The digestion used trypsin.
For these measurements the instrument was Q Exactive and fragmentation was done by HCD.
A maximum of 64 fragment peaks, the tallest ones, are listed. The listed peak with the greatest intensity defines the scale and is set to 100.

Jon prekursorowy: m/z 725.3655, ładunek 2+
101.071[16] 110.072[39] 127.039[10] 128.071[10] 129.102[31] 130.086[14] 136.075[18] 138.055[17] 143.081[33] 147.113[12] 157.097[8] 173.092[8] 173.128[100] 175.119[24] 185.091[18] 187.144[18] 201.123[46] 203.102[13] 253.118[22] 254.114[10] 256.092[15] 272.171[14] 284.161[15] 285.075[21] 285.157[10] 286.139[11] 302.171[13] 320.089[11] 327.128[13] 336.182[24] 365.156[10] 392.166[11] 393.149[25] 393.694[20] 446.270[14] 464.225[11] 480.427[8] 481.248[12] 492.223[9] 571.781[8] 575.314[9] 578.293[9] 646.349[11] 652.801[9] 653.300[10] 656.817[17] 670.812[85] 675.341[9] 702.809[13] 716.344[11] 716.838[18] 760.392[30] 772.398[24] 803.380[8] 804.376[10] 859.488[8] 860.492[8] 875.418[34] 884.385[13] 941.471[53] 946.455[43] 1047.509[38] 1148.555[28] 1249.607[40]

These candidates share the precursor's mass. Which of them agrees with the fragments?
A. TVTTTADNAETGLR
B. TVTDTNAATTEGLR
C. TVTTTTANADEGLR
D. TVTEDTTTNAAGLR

A
Compare the matched b and y ions: 13 for A, 7 for B, 7 for C and 5 for D.

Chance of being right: 99%
Fragment annotation: y1 = 175.119; y4 = 446.270; y6 = 646.349; y7 = 760.392; y9 = 946.455; y10 = 1047.509; y11 = 1148.555; y12 = 1249.607; b2 = 201.123; b3 = 302.171; b6 = 575.314; b8 = 804.376; b9 = 875.418; b3-H2O = 284.161; a2 = 173.128; precursor-H2O 2+ = 716.344; precursor-NH3 2+ = 716.838